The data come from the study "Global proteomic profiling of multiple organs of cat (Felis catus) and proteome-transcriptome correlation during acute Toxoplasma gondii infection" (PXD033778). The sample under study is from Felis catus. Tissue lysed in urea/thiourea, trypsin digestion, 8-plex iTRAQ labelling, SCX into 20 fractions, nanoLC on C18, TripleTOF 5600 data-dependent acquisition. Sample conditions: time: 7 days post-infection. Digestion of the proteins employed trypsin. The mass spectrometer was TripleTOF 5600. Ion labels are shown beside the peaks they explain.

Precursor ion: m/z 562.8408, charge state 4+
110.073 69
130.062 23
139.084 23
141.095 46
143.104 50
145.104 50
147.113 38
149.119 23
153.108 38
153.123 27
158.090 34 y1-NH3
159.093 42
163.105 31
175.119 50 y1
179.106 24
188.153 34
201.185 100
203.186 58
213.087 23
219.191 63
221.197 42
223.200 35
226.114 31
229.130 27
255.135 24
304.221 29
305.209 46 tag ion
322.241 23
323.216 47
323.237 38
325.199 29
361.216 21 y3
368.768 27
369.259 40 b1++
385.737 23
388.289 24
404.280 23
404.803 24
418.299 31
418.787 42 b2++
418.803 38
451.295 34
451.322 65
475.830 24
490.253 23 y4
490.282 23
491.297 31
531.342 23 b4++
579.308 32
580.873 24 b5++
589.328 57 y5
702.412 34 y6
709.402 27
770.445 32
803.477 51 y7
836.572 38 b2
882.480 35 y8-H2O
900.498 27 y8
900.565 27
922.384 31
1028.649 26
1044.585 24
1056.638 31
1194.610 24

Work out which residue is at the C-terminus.
Arginine (R).

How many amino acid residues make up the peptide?
Peptide length = 15 residues.

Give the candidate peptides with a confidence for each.
  [iTRAQ8plex]-K[iTRAQ8plex]VPQVSTPTLVEVSR: confident

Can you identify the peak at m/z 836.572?
The signal at m/z 836.572 is annotated b2: the first 2 residues (KV), charge 1+.

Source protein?
Albumin (ALB, P49064), residues 438 to 452 (other genes whose proteins hold it: 2).

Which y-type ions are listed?
y1, y3, y4, y5, y6, y7 and y8.

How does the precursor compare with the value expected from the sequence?
Compared with the calculated m/z (562.8426), the error amounts to -3.2 ppm.